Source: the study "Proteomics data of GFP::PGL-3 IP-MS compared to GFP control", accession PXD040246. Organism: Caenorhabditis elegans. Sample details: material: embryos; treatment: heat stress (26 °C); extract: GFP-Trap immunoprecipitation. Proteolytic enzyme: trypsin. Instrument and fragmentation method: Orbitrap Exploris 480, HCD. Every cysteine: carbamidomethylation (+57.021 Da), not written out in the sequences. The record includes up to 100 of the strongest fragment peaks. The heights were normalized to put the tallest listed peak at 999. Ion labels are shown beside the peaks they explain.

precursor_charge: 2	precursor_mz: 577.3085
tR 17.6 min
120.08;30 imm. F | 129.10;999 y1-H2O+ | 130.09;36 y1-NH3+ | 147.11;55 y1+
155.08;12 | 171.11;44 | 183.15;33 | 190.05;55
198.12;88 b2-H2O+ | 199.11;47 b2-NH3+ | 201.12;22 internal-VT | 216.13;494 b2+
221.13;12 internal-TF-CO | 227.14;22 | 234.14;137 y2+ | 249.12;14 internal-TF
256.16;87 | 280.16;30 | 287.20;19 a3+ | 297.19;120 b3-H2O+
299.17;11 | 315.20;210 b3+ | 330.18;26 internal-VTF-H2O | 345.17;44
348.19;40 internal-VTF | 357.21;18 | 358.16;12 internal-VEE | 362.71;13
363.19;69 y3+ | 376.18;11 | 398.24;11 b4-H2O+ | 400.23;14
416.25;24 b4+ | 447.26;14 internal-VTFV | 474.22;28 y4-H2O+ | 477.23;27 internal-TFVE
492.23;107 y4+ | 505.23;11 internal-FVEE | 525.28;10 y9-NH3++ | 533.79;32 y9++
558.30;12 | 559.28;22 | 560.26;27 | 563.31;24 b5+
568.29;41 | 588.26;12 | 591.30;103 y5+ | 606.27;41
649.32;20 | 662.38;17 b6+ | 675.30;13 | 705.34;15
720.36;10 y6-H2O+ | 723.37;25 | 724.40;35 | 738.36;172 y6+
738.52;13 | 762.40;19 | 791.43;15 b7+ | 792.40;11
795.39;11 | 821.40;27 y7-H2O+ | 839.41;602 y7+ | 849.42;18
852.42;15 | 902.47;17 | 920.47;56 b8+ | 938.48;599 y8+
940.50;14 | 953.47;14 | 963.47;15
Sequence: SKVTFVEESK
Conf.: very strong
Other possibilities: none close
Monoisotopic mass: 1152.6027 Da
Precursor error: -0.2 ppm
Explained intensity: 84%
Cleavages seen: 9 of 9
Protein match: Vitellogenin-3 (vit-3, Q9N4J2)
Location: 272-281
Species: Caenorhabditis elegans
Neutral mass: 1152.602 Da